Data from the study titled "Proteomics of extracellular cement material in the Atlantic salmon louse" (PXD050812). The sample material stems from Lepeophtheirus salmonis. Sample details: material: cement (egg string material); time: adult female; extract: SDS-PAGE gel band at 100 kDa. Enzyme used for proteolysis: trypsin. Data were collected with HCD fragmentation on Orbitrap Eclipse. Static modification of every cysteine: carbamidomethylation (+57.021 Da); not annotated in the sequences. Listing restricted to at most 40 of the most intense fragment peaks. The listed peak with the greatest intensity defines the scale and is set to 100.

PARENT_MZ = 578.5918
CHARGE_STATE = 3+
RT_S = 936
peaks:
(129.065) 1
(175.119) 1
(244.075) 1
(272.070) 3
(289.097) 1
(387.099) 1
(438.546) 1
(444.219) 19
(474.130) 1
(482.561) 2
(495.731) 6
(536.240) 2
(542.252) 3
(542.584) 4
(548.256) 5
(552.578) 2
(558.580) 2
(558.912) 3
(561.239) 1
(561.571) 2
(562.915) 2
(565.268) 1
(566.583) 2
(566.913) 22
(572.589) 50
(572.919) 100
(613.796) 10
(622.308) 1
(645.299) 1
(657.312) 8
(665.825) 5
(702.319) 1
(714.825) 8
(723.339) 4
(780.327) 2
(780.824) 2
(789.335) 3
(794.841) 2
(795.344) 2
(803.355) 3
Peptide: QCDSPRPSSGGRNCR
Match probability: 0.90
PTMs: only the fixed ones
Chemical formula: C64H108N28O25S2
Monoisotopic mass: 1732.7482 Da
Mass error: +3.1 ppm
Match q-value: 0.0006
Observed mass: 1732.754 Da
Explained peaks: y1 at 175.119; b2-NH3 at 272.070; b2 at 289.097; b3-NH3 at 387.099; y12^3+ at 444.219; b4-NH3 at 474.130; y13^3+ at 482.561; y9^2+ at 495.731; y10-NH3^2+ at 565.268; prec-H2O^3+ at 572.589; prec-NH3^3+ at 572.919; y11-NH3^2+ at 613.796; y11^2+ at 622.308; y12-NH3^2+ at 657.312; y12^2+ at 665.825; y6-NH3 at 702.319; y13-NH3^2+ at 714.825; y13^2+ at 723.339; b14^2+ at 780.327; b14^2+ iso1 at 780.824; y14-NH3^2+ at 794.841; y14-NH3^2+ iso1 at 795.344; y14^2+ at 803.355